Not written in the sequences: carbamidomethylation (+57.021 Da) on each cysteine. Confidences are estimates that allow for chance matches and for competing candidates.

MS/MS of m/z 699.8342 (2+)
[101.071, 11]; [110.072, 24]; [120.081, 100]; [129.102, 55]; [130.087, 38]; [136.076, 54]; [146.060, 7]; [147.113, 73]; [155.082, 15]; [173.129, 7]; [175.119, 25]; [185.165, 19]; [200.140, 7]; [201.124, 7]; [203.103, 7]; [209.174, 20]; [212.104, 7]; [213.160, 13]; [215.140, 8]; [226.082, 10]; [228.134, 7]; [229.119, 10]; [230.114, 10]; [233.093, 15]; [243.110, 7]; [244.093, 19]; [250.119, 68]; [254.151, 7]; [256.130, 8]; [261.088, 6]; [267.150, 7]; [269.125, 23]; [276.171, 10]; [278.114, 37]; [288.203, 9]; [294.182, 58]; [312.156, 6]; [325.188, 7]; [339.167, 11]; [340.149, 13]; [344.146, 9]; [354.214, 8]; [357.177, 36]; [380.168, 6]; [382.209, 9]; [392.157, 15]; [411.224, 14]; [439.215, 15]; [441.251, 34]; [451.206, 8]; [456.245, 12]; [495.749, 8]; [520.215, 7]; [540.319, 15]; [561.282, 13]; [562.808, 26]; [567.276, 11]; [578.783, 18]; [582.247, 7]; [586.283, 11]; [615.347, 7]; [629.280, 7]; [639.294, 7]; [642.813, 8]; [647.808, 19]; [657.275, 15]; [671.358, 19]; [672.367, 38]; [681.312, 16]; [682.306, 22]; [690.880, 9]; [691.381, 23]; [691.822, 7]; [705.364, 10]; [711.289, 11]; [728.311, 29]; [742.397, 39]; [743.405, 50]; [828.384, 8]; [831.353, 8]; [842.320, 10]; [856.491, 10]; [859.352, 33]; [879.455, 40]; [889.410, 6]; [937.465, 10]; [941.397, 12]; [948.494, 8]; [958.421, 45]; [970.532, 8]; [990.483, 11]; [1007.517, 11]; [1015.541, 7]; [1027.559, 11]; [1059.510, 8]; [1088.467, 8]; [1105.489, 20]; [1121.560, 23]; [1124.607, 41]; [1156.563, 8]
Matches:
#1 NYNQHAMVFFK (confidence 0.99)
PTMs: none | Formula: C65H91N17O16S | Monoisotopic mass: 1397.6550 Da | Precursor error: -0.9 ppm | Share of listed intensity explained: 56% | From protein: Neutrophil gelatinase-associated lipocalin (LCN2, P80188) | Observed mass: 1397.654 Da | Stretches of unproven order: none
Labelled peaks: y1 at 147.113; y2 at 294.182; y3 at 441.251; y4 at 540.319; y5 at 671.358; y6 at 742.397; y7 at 879.455; y8 at 1007.517; y9 at 1121.560; y9^2 at 561.282; y10^2 at 642.813; b2 at 278.114; b3 at 392.157; b4 at 520.215; b5 at 657.275; b6 at 728.311; b7 at 859.352; b8 at 958.421; b9 at 1105.489; y1-H2O at 129.102; y1-NH3 at 130.087; y2-H2O at 276.171; y8-NH3 at 990.483; y8-NH3^2 at 495.749; b2-NH3 at 261.088; b6-NH3 at 711.289; b7-NH3 at 842.320; b8-NH3 at 941.397; b9-NH3 at 1088.467; a2 at 250.119; a5 at 629.280; a7 at 831.353; int(NQ) at 243.110; int(NQH) at 380.168; int(HAMV) at 439.215; int(NQHA) at 451.206; Q immonium at 101.071; H immonium at 110.072; F immonium at 120.081; Y immonium at 136.076

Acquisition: Taxonomy: Homo sapiens. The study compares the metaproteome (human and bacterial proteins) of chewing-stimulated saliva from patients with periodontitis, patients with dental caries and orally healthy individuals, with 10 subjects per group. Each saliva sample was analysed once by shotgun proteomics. Experimental condition: material: stimulated saliva; extract: LysC and trypsin digest; method: nano-LC C18 reversed phase, Q Exactive HF, top12 DDA HCD. Spectra were acquired by HCD fragmentation.